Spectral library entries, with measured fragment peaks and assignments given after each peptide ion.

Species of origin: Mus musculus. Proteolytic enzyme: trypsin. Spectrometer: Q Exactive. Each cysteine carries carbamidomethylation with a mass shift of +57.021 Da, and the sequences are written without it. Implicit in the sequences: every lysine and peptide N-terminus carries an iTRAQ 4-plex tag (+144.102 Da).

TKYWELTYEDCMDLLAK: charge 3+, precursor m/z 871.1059
110.071,19 | 120.081,17 | 133.043,14 C(cam) immonium | 136.076,67 Y immonium | 145.108,31 whole tag | 159.092,16 W immonium
175.119,24 | 237.123,21 internal TY-CO | 265.118,15 internal TY | 291.215,100 y1 | 362.252,88 y2 | 388.267,80
407.105,21 internal DCM | 420.254,41 | 430.277,17 | 434.252,24 b4 2+ | 445.208,22 | 475.336,41 y3
484.775,24 | 498.773,98 b5 2+ | 518.355,13 b2 | 519.305,15 | 555.316,37 b6 2+ | 588.420,32 y4
596.834,45 b7-H2O 2+ | 605.838,13 b7 2+ | 653.424,15 a3 | 681.418,22 b3 | 703.448,20 y5 | 704.386,21
733.379,23 | 839.504,14 a4 | 846.464,16 | 867.496,19 b4 | 901.465,15 | 919.475,47
994.527,13 y7 | 996.540,51 b5 | 1109.645,13 | 1192.662,14 b7-H2O
How sure: confident

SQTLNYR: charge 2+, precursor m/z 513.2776
136.076,16 Y immonium | 145.109,13 whole tag | 158.093,10 y1-NH3 | 175.119,28 y1 | 187.144,3 internal TL-CO | 204.146,9 a1
206.093,4 | 215.139,3 internal TL | 216.098,10 | 228.134,3 internal LN | 232.141,13 b1 | 250.119,7 internal NY-CO
278.114,4 internal NY | 291.215,4 | 299.135,7 | 317.146,8 | 321.156,11 y2-NH3 | 329.182,4 internal TLN
338.183,7 y2 | 360.200,7 b2 | 412.219,5 | 417.222,4 | 418.172,6 | 435.199,12 y3-NH3
443.238,13 b3-H2O | 452.225,6 y3 | 461.248,12 b3 | 556.322,4 b4-H2O | 565.310,10 y4 | 574.333,5 b4
666.358,17 y5 | 688.376,11 b5 | 776.406,4 y6-H2O | 777.392,6 y6-NH3 | 794.417,19 y6 | 837.421,5
851.438,3 b6 | 863.439,8 | 864.428,7 | 881.448,100
How sure: confident